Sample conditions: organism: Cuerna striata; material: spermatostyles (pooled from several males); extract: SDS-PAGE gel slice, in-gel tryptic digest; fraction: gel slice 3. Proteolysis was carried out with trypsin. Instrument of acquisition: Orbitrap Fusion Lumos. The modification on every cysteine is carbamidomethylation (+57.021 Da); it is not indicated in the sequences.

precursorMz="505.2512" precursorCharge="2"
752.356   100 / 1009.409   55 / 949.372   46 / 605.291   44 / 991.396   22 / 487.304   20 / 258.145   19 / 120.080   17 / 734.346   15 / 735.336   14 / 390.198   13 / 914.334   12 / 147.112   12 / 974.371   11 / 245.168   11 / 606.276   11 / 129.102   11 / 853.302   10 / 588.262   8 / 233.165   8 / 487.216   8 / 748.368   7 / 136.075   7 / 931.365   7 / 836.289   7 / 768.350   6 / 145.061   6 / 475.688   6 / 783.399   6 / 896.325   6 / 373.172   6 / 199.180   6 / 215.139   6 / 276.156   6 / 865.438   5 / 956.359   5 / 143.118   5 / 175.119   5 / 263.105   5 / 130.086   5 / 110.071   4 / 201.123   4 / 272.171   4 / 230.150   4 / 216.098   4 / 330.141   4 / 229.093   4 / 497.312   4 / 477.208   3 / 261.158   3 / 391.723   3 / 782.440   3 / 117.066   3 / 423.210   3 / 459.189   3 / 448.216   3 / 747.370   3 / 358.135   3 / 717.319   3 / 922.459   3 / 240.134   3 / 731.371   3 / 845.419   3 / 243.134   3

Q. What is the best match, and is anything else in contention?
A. {"SGIFTNNEK": "99%"}

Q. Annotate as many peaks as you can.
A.
m/z 117.07: a2
m/z 120.08: Imm-F
m/z 129.10: y1-H2O
m/z 130.09: y1-NH3
m/z 145.06: b2
m/z 147.11: y1
m/z 216.10: int. TN
m/z 229.09: int. NN
m/z 230.15: a3
m/z 233.17: int. IF-CO
m/z 240.13: b3-H2O
m/z 258.15: b3
m/z 261.16: int. IF
m/z 276.16: y2
m/z 330.14: int. TNN
m/z 358.14: int. NNE
m/z 373.17: y3-NH3
m/z 390.20: y3
m/z 477.21: int. FTNN
m/z 487.22: y4-NH3
m/z 588.26: y5-NH3
m/z 605.29: y5
m/z 717.32: b7-NH3
m/z 734.35: b7
m/z 735.34: y6-NH3
m/z 752.36: y6
m/z 865.44: y7
m/z 922.46: y8

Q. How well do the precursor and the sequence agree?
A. The calculated m/z equals 505.2511; accordingly, the error equals +0.2 ppm.

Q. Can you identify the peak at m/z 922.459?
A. The ion at m/z 922.459 is y8, corresponding to the last 8 residues (GIFTNNEK), charge 1+.

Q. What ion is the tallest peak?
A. m/z 752.356 is assigned as y6, that is, the last 6 residues (FTNNEK), charge 1+.

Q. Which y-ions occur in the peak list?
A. y1, y2, y3, y5, y6, y7 and y8.